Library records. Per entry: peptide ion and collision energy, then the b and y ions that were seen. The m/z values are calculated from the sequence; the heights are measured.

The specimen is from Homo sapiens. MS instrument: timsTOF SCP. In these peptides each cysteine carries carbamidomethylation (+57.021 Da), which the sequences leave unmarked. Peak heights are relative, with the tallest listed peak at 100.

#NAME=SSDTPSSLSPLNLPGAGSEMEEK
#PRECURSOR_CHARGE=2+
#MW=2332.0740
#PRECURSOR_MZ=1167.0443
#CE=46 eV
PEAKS
391.146 = 78 [b4]
405.198 = 52 [y3]
575.231 = 71 [b6]
752.313 = 92 [y6]
775.347 = 55 [b8]
809.335 = 46 [y7]
862.379 = 73 [b9]
1034.446 = 100 [y10]
1186.559 = 74 [b12]
1299.643 = 21 [b13]
//

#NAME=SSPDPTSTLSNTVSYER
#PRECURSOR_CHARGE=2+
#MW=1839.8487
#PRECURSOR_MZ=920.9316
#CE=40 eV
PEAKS
304.162 = 74 [y2]
387.151 = 100 [b4]
484.204 = 65 [b5]
554.257 = 66 [y4]
585.251 = 59 [b6]
653.325 = 54 [y5]
672.284 = 54 [b7]
773.331 = 60 [b8]
868.416 = 55 [y7]
886.415 = 79 [b9]
955.448 = 47 [y8]
1087.490 = 35 [b11]
1188.538 = 6 [b12]
1256.612 = 57 [y11]
//

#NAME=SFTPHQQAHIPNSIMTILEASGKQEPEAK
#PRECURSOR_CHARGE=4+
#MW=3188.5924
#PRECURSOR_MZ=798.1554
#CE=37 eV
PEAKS
336.155 = 72 [b3]
347.193 = 56 [y3]
415.224 = 69 [y7++]
443.735 = 100 [y8++]
444.245 = 19 [y4]
487.251 = 20 [y9++]
517.744 = 67 [b9++]
573.288 = 58 [y5]
574.286 = 43 [b10++]
587.291 = 76 [y11++]
679.834 = 62 [b12++]
700.375 = 66 [y13++]
701.346 = 47 [y6]
723.350 = 69 [b13++]
816.419 = 46 [y15++]
829.441 = 43 [y7]
872.961 = 70 [y16++]
886.463 = 22 [y8]
897.421 = 6 [b8]
952.478 = 92 [b17++]
973.495 = 26 [y9]
1022.025 = 74 [y19++]
1034.480 = 45 [b9]
1044.532 = 11 [y10]
1147.564 = 28 [b10]
1173.575 = 41 [y11]
1182.615 = 47 [y22++]
1286.659 = 32 [y12]
//

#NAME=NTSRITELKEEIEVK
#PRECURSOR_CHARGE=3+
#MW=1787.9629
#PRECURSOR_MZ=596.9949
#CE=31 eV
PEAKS
375.224 = 66 [y3]
437.748 = 100 [y7++]
488.308 = 67 [y4]
494.290 = 54 [y8++]
572.315 = 37 [b5]
586.817 = 46 [b10++]
617.350 = 35 [y5]
651.338 = 63 [b11++]
673.363 = 45 [b6]
746.393 = 57 [y6]
772.402 = 36 [b13++]
802.405 = 57 [b7]
874.488 = 36 [y7]
915.489 = 41 [b8]
//